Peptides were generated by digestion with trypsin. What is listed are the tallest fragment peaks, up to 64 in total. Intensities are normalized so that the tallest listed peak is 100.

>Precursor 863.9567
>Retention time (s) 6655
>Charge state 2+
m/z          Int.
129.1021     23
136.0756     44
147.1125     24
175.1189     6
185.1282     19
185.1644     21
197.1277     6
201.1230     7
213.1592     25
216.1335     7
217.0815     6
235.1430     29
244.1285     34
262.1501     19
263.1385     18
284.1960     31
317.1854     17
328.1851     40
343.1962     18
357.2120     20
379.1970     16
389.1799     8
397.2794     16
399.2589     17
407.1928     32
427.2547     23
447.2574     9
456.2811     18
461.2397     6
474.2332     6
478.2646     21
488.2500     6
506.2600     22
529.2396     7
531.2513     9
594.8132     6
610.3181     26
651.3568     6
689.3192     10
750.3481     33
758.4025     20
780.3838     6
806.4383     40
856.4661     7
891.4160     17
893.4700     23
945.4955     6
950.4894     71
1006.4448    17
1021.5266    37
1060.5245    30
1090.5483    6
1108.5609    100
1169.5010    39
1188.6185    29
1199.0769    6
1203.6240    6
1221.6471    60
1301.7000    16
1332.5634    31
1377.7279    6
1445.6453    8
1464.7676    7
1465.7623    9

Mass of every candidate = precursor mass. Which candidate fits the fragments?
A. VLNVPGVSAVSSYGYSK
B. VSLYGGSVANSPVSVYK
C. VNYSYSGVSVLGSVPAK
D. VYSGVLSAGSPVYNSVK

Pick D, VYSGVLSAGSPVYNSVK. Matches (b and y ions) = 2 for A, 2 for B, 1 for C and 14 for D.

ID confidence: very high
Labelled peaks:
mz,ion
129.1021,y1-H2O
136.0756,immonium Y
147.1125,y1
185.1644,internal-VL-CO
197.1277,internal-PV
201.1230,internal-LS
213.1592,internal-VL
235.1430,a2
244.1285,internal-SGV
263.1385,b2
357.2120,internal-SGVL
379.1970,a4
389.1799,b4-H2O
407.1928,b4
447.2574,y4
474.2332,internal-PVYN
478.2646,a5
488.2500,b5-H2O
506.2600,b5
610.3181,y5
806.4383,y7
893.4700,y8
950.4894,y9
1021.5266,y10
1090.5483,y11-H2O
1108.5609,y11
1203.6240,y12-H2O
1221.6471,y12
1377.7279,y14
1464.7676,y15
1465.7623,y15 M+1